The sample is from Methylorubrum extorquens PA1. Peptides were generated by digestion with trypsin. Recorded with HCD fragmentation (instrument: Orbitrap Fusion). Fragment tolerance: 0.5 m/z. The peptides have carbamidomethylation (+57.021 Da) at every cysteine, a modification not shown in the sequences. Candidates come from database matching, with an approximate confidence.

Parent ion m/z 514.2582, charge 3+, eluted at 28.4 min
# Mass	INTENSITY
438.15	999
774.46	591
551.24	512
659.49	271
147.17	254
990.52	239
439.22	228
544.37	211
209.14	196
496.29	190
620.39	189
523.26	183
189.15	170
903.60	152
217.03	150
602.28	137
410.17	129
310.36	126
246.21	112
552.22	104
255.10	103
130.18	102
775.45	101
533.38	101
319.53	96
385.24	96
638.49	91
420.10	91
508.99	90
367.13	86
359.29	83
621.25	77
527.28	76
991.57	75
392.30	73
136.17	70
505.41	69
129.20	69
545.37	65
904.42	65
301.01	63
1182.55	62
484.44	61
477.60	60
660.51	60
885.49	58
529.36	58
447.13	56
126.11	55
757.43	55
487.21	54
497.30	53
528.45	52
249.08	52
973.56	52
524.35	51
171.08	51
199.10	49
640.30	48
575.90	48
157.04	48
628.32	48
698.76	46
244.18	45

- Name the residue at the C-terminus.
  It is lysine (K).

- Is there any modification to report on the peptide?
  No modifications to list.

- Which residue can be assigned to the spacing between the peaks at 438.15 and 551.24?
  gap=113.09; residue=leucine or isoleucine (L/I); residue mass=113.08

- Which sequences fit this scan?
  HATGAISEDDGQLVK [0.99]

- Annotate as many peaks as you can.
  438.15 -> b5; 774.46 -> y7; 551.24 -> b6; 659.49 -> y6; 147.17 -> y1; 990.52 -> y9; 439.22 -> b5 M+1; 544.37 -> y5; 209.14 -> b2; 620.39 -> b7-H2O; 903.60 -> y8; 246.21 -> y2; 552.22 -> b6 M+1; 130.18 -> y1-NH3; 775.45 -> y7 M+1; 533.38 -> b6-H2O; 319.53 -> b7²⁺; 638.49 -> b7; 367.13 -> b4; 359.29 -> y3; 621.25 -> b7-H2O M+1; 991.57 -> y9 M+1; 129.20 -> y1-H2O; 545.37 -> y5 M+1; 904.42 -> y8 M+1; 1182.55 -> b12; 660.51 -> y6 M+1; 885.49 -> y8-H2O; 757.43 -> y7-NH3; 244.18 -> y4²⁺

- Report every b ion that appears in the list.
  b2, b4, b5, b6, b7 and b12.

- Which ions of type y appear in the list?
  y1, y2, y3, y4, y5, y6, y7, y8 and y9.

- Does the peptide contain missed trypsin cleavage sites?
  None were missed.